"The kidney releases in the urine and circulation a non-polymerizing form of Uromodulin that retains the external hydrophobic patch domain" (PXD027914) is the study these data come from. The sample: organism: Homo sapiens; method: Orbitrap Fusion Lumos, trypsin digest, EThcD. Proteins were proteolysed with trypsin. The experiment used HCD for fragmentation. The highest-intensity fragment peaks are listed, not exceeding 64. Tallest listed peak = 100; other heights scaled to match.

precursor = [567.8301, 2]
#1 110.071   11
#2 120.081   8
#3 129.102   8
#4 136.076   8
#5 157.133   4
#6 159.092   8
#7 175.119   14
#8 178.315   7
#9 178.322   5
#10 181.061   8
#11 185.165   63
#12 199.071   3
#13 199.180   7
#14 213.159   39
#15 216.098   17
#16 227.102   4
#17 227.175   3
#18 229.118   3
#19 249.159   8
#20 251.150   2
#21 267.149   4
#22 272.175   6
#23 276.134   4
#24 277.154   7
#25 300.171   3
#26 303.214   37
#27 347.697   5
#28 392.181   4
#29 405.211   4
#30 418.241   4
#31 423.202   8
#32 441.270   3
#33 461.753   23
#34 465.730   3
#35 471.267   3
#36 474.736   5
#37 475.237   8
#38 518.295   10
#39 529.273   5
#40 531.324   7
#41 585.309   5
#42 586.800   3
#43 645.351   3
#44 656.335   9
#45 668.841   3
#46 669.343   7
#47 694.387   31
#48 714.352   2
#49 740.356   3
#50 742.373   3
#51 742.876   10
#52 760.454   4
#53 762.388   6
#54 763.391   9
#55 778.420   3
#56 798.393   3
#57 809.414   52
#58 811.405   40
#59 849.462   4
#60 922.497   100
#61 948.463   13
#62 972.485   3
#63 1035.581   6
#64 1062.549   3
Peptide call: VIIDYLDKR
ID confidence: near certain, 99%
Competing matches: none
Chemical formula: C52H87N13O15; Mass error: +1.0 ppm; Backbone bonds with an ion: 8 of 8; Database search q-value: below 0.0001; Precursor neutral mass: 1133.646 Da
Peak identities:
- Imm-Y, 136.076
- y1+, 175.119
- a2+, 185.165
- internal II-CO, 199.180
- b2+, 213.159
- internal II, 227.175
- internal ID, 229.118
- internal YL-CO, 249.159
- internal YL, 277.154
- y2+, 303.214
- y5++, 347.697
- internal IDY, 392.181
- y6++, 405.211
- y3+, 418.241
- b4+, 441.270
- y7++, 461.753
- y8++, 518.295
- y4+, 531.324
- y5+, 694.387
- y6+, 809.414
- y7+, 922.497
- y8+, 1035.581